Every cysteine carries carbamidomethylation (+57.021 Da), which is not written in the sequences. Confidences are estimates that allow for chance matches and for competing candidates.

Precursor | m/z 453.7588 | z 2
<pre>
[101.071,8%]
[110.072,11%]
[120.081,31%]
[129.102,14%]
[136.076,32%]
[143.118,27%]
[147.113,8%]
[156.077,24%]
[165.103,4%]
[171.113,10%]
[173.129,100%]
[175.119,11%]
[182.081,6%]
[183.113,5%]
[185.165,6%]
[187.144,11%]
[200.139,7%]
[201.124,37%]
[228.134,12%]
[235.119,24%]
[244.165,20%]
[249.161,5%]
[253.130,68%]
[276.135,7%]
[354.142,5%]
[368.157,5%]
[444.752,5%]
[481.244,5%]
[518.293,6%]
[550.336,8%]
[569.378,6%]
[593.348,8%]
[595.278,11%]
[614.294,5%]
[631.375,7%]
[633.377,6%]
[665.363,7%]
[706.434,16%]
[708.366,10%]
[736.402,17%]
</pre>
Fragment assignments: imm. Y = 136.08; a2 = 143.12; y6 = 736.40; y1 = 175.12; b2 = 171.11; y4 = 550.34; y5 = 665.36; parent-H2O^2 = 444.75
Putative IDs:
1. GLADVYLR (confidence 75%)

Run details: Enzymatic digestion was performed using trypsin. The experiment used HCD for fragmentation.